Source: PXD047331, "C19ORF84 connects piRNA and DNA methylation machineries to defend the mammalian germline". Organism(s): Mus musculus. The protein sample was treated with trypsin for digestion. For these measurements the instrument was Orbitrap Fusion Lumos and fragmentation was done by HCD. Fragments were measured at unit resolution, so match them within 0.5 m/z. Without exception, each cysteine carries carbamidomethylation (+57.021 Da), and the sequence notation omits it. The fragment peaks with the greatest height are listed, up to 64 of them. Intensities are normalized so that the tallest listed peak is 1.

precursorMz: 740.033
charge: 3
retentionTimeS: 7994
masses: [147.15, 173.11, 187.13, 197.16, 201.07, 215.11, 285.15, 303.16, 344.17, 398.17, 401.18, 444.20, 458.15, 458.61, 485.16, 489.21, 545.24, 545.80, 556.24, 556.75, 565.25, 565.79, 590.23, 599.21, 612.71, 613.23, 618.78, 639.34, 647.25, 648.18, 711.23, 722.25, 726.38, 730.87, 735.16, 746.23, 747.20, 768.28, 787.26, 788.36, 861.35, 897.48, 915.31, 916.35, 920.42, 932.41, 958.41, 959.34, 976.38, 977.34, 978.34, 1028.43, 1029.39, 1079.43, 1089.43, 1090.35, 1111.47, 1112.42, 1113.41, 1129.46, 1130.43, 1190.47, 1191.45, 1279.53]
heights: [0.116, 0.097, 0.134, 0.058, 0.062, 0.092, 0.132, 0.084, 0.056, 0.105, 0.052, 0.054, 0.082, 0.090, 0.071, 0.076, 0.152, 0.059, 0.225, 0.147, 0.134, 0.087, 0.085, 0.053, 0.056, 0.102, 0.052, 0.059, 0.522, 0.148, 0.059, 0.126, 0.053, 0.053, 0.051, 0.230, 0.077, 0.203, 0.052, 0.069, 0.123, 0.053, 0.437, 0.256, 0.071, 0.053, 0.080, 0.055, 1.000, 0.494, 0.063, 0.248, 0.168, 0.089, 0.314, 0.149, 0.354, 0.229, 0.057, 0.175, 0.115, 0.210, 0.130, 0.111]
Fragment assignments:
ion	m/z
y3 +AGR	303.16
y5 +AD	489.21
y6 +T	590.23
y7 +G	647.25
y8 +V	746.23
y9 +D	861.35
y10 +N[Deamidated]	976.38
y11 +I	1089.43
y11^2	545.24
y12 +T	1190.47
b2 +FH	285.15
b3 +I	398.17
b4 +S	485.16
b6 +PE	711.23
b7 +G	768.28
b8 +F	915.31
b8^2	458.61
b9 +L	1028.43
b10 +T	1129.46
b10^2	565.25
y2-NH3	215.11
y4-NH3	401.18
b8-H2O	897.48
b10-H2O	1111.47
b10-H2O^2	556.24
b11-H2O^2	612.71
b18^2 or y19-H2O^2	958.41
y7 iso1	648.18
y8 iso1	747.20
b8 iso1	916.35
y10 iso1	977.34
b9 iso1	1029.39
y11 iso1	1090.35
b10-H2O iso1	1112.42
b10 iso1	1130.43
y12 iso1	1191.45
Shortlist:
* FHISPEGFLTIN[Deamidated]DVGTADAGR	secure
Calculated mass: 2217.0702 Da
Share of listed intensity explained: 77%
Backbone bonds with an ion: 15 of 20
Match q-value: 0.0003
From protein: Peroxidasin homolog (Pxdn, Q3UQ28)
Position in protein: 568-588
Taxon: Mus musculus
Precursor neutral mass: 2217.077 Da